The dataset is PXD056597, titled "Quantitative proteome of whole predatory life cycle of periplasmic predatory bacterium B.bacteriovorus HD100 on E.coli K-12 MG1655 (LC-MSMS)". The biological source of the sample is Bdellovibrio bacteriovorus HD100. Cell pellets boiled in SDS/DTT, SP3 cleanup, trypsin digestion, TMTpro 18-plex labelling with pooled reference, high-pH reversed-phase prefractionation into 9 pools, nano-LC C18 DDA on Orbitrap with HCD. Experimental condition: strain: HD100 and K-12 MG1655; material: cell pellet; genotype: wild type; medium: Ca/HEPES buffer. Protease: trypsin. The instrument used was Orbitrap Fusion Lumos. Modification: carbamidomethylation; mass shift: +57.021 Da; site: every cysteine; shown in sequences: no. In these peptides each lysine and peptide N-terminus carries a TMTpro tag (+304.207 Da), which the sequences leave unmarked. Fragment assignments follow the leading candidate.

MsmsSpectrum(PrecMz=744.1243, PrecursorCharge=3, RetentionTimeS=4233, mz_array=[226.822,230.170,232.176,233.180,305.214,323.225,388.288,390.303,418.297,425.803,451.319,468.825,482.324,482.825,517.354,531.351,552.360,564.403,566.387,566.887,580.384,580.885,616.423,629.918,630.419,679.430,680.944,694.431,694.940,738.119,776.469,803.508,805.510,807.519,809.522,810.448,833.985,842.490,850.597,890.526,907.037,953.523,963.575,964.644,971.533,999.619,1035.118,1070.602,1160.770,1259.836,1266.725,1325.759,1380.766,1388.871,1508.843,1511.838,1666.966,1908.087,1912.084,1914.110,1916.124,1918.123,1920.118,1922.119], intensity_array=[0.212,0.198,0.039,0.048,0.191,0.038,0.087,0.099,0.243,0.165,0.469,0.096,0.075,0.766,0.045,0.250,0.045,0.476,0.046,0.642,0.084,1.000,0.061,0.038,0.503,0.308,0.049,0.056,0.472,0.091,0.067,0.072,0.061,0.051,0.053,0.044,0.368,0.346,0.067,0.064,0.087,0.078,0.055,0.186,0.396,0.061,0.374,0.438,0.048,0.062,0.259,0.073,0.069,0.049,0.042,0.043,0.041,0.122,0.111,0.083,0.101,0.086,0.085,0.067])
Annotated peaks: 305.214 (tag ion), 390.303 (a1), 418.297 (b1), 425.803 (b2 2+), 451.319 (y1), 482.825 (b3 2+), 531.351 (b4 2+), 564.403 (y2), 580.885 (b5 2+), 630.419 (b6 2+), 679.430 (y3), 694.940 (b7 2+), 738.119 (precursor-H2O 3+), 776.469 (b8 2+), 833.985 (b9 2+), 842.490 (y4), 850.597 (b2), 890.526 (b10 2+), 907.037 (y10 2+), 953.523 (y5-H2O), 964.644 (b3), 971.533 (y5), 1070.602 (y6), 1160.770 (b5), 1259.836 (b6), 1266.725 (y8), 1380.766 (y9), 1388.871 (b7), 1666.966 (b9)
Rank 1: IKNPVVEYDLK 99%
PTMs: only the fixed ones; Chemical formula: C85[13C]21H175N17[15N]6O27; Error: -2.0 ppm; Share of listed intensity explained: 69%; Backbone bonds with an ion: 10 of 10; Taxon: Bdellovibrio bacteriovorus; Stretches of unproven order: none